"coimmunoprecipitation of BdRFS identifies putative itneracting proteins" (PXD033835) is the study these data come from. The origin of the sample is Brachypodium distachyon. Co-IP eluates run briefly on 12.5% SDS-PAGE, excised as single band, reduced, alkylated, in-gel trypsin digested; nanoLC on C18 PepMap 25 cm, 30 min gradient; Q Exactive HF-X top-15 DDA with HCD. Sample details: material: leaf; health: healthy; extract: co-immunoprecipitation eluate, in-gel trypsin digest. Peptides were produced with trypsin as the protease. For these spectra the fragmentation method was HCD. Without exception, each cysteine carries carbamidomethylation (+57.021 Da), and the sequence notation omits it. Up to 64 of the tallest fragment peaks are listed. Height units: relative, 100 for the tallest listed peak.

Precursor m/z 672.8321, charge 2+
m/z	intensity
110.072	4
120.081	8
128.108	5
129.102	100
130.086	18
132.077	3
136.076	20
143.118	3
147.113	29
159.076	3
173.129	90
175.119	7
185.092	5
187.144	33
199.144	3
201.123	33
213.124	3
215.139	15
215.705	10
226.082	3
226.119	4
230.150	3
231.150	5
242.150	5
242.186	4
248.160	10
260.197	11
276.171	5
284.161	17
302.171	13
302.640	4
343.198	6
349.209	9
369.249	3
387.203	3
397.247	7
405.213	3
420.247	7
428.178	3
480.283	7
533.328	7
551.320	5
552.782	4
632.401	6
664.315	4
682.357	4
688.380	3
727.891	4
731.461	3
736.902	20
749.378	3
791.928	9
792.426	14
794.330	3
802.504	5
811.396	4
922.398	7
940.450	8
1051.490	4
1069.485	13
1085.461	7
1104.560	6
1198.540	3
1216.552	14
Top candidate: KFEEEMAGYLK
Est. probability: 65%
Other candidates: KFEEEMAGYIK (35%)
Mass alone cannot separate the I and L versions.
Interpreted peaks for the leading candidate: 147.113 y(1), 260.197 y(2), 480.283 y(4), 551.320 y(5), 682.357 y(6), 811.396 y(7), 940.450 y(8), 1069.485 y(9), 1216.552 y(10), 276.171 b(2), 405.213 b(3), 794.330 b(6), 922.398 b(8), 1085.461 b(9), 1198.540 b(10), 129.102 y(1)-H2O, 130.086 y(1)-NH3, 242.186 y(2)-H2O, 387.203 b(3)-H2O, 664.315 prec-NH3++, 120.081 imm(F), 136.076 imm(Y)
Another precursor seems to contribute: TVTIQPSAGDDKAVVLATTK/3 at m/z 672.38, with 201.123 b(2), 248.160 y(2), 302.171 b(3), 349.209 y(3), 420.247 y(4), 533.328 y(5), 632.401 y(6), 802.504 y(8)